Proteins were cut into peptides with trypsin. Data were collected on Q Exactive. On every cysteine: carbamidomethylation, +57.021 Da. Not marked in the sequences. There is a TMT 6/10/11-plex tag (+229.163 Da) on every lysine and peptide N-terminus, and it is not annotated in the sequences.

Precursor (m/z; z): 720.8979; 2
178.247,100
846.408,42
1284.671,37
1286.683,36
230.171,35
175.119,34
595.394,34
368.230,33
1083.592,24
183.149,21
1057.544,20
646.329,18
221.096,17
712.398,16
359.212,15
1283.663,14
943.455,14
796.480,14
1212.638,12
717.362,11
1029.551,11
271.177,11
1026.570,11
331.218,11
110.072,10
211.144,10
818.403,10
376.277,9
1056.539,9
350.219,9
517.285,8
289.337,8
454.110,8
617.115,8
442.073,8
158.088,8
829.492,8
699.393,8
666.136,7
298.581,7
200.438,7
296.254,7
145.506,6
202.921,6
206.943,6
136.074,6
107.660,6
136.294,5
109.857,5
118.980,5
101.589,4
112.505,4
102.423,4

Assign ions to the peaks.
y1 +R: 175.119
y5: 595.394
b1 +E: 359.212
b3 +GT: 517.285
b4 +E: 646.329
b5 +A: 717.362
b6 +E: 846.408
b7 +P: 943.455
b8 +L: 1056.539
y2-17: 271.177
y3-17: 368.230
a1: 331.218
precursor-17^2: 712.398
tag ion: 230.171

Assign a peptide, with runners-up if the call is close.
EGTEAEPLPLR
Probability correct: 99%
Other candidates: none